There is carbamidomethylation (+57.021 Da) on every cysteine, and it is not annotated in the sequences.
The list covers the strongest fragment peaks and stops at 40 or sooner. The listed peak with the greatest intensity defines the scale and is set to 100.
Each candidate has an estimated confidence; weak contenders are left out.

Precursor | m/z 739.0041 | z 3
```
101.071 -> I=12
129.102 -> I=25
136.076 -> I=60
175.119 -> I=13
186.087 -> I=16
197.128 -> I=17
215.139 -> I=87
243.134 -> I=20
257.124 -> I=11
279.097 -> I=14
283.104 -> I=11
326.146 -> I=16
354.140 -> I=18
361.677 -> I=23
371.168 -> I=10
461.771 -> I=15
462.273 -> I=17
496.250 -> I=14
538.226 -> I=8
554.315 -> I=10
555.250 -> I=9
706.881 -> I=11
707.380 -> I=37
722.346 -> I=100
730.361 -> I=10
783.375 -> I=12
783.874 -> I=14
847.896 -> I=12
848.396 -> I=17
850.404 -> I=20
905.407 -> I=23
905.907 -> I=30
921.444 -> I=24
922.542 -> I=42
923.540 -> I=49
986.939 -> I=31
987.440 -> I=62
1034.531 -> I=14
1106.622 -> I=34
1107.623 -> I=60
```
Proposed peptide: EIYDECNEKLAQPEYSAR
How sure: confident, 99%
Mods: only the fixed ones
Formula: C94H143N25O35S
Matched intensity: 58%
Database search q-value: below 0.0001
Neutral mass: 2213.990 Da
Stretches of unproven order: E1-I2, C6-K9, P13-E14, Y15-A17
Assignments: 101.07 (imm Q) | 136.08 (imm Y) | 175.12 (y1) | 215.14 (a2) | 243.13 (b2) | 279.10 (internal-YD) | 361.68 (y6(2+)) | 496.25 (y4) | 722.35 (y6) | 783.38 (y13(2+)) | 783.87 (y13(2+) iso1) | 847.90 (y14(2+)) | 848.40 (y14(2+) iso1) | 850.40 (y7) | 905.41 (y15(2+)) | 905.91 (y15(2+) iso1) | 921.44 (y8) | 986.94 (y16(2+)) | 987.44 (y16(2+) iso1) | 1034.53 (y9)
Further peaks fit a co-eluting peptide: GGAANPSPPVGPALGSK, charge 2, m/z 738.89; its peaks: 186.09 (b3) | 257.12 (b4) | 371.17 (b5) | 555.25 (b7) | 1106.62 (y12)

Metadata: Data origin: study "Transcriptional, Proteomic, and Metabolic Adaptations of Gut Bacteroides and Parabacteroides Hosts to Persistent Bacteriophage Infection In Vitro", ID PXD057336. enzyme=trypsin. Which instrument and fragmentation? Orbitrap Exploris 480 and HCD.